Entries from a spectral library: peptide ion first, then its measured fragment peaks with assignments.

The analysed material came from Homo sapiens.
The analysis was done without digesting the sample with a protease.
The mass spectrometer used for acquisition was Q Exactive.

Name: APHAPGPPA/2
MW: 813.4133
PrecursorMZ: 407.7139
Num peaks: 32
141.102 1 a2
155.082 2 PG internal
169.097 1 b2
187.108 34 y2
209.103 4 HA internal
235.119 10 PH internal
237.626 1 b5++
284.160 16 y3
286.153 1
288.145 5 b3-H2O
306.156 6 b3
323.171 2 y4-H2O
359.182 1 b4-H2O
363.179 14 HAPG internal
377.193 11 b4
389.194 1
394.209 4
438.234 4 y5
460.230 26 PHAPG internal
474.246 4 b5
486.245 2
503.274 5 a6
513.257 20 b6-H2O
529.286 2
531.267 100 b6
557.283 34 PHAPGP internal
600.325 16 a7
610.307 1 b7-H2O
628.320 52 b7
654.334 6
697.381 5
743.387 1 y8
Confidence: confident

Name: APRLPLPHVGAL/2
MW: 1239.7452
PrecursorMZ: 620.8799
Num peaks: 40
120.080 2
129.102 2
132.102 2 y1
166.054 2
174.055 2
203.140 3 y2
207.125 2 PH-CO internal
228.133 3 VGA internal
235.120 5 PH internal
237.091 2
260.161 2 y3
322.152 2
325.201 2 b3
334.189 2 PHV internal
359.230 4 y4
425.237 1
438.284 2 b4
462.244 2 PHVGA internal
496.290 2 y5
505.807 1
593.339 12 y6
648.420 43 b6
740.460 2
745.474 25 b7
803.478 2 y8
840.486 1
854.542 43 a8
882.529 100 b8
892.391 2
953.605 12 a9
975.338 3
977.481 2
981.598 29 b9
1038.621 40 b10
1081.662 6 a11
1109.657 31 b11
1127.674 5
1169.724 4 y11
1222.753 8
1240.754 92 precursor
Confidence: confident

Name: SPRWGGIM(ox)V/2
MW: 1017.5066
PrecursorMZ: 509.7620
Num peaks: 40
120.079 2
132.102 2
157.097 2 a2
169.097 2
185.092 2 b2
186.124 2
201.123 5 y2-CH4SO
219.115 2
254.162 2
265.122 9 y2
341.194 2 b3
374.768 5
411.299 2
424.268 3
425.298 2
428.225 2
442.712 2 b8-NH3++
584.296 2 b5
636.430 27
641.317 14 b6
667.368 2
692.481 1
721.521 8
726.401 37 a7
749.516 23
754.399 52 b7
770.396 5
788.353 3
809.442 5
820.588 74
833.454 2
834.451 6
837.434 11 b8-CH4SO
848.583 100
855.448 6
891.625 15
901.436 8 b8
908.510 4
954.516 26
1018.629 6
Confidence: confident